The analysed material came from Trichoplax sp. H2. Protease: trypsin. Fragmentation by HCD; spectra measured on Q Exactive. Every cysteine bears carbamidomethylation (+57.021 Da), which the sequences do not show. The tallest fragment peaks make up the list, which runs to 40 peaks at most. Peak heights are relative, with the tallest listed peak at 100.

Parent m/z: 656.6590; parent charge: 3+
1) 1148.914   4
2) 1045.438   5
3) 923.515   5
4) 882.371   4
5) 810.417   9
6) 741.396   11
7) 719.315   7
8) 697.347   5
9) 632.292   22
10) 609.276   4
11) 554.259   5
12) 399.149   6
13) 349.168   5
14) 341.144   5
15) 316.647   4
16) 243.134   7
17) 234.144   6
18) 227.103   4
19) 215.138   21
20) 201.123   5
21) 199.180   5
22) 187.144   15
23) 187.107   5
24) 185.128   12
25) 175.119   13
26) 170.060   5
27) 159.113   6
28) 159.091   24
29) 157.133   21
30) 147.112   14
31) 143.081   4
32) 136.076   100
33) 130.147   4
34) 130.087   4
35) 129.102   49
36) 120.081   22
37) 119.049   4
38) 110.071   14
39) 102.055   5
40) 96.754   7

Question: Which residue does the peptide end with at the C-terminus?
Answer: Lysine, i.e. K.

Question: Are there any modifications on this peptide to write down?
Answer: Modifications to report: none.

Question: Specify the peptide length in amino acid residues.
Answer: Length: 17 residues.

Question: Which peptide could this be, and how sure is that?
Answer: DLKPENLLYYSPADDSK
Confidence: 99%

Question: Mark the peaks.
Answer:
102.06 imm(E)
129.10 y1-18
130.09 y1-17
136.08 imm(Y)
147.11 y1
201.12 a2
227.10 internal PE
234.14 y2
316.65 y6^2
341.14 internal PEN
349.17 y3
399.15 internal PADD
632.29 y6
697.35 b6
719.32 y7
810.42 b7
882.37 y8
923.52 b8
1045.44 y9